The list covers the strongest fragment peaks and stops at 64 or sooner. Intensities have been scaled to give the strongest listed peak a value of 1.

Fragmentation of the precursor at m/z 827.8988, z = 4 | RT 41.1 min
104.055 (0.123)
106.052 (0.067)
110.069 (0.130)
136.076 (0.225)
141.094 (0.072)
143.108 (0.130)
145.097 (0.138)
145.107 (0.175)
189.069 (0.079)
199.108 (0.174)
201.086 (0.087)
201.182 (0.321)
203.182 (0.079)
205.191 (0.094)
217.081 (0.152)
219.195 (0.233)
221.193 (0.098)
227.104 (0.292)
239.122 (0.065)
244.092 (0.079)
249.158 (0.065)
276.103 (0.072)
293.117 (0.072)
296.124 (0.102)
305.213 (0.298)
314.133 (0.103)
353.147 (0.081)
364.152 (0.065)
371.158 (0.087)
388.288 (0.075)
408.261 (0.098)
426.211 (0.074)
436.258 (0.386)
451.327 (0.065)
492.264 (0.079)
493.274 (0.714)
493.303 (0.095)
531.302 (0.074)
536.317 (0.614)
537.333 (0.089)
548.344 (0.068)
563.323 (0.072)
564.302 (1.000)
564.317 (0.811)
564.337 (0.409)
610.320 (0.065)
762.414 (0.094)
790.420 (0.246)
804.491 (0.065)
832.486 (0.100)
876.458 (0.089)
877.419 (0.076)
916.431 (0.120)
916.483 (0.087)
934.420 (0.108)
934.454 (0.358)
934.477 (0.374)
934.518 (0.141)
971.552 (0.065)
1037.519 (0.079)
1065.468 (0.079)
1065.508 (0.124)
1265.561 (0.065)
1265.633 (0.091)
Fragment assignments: 106.052 = y1, 436.258 = b1, 493.274 = b2, 564.317 = b3, 790.420 = b5, 934.454 = b7, 1065.508 = b8, 1265.561 = b10, 217.081 = y2-H2O, 408.261 = a1, 536.317 = a3, 762.414 = a5, 1037.519 = a8, 276.103 = int. SGM, 364.152 = int. AEY, 371.158 = int. PESG, 104.055 = Imm-M, 110.069 = Imm-H, 136.076 = Imm-Y, 305.213 = cleaved tag
Proposed peptides: {"[+304.2054]-MGAPESGMAEYLFDK[+304.2054]HTLGNSDNES": 0.90}
Elemental formula: C127[13C]14H218N36[15N]2O49S2; Monoisotopic mass: 3307.5587 Da; Error: +2.2 ppm; Protein: Ferritin (FTH1, A0ABI7ZXD6); Protein's organism: Felis catus; Measured neutral mass: 3307.566 Da; Stretches of unproven order: P4-E5, S6-G7, A9-E10, Y11-E24

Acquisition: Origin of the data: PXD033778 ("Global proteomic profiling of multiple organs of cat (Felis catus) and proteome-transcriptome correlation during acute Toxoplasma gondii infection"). In terms of species, the sample is from Felis catus. Recorded for this sample: time: 7 days post-infection. The peptides come from proteins digested with trypsin. The mass spectrometer used for acquisition was TripleTOF 5600.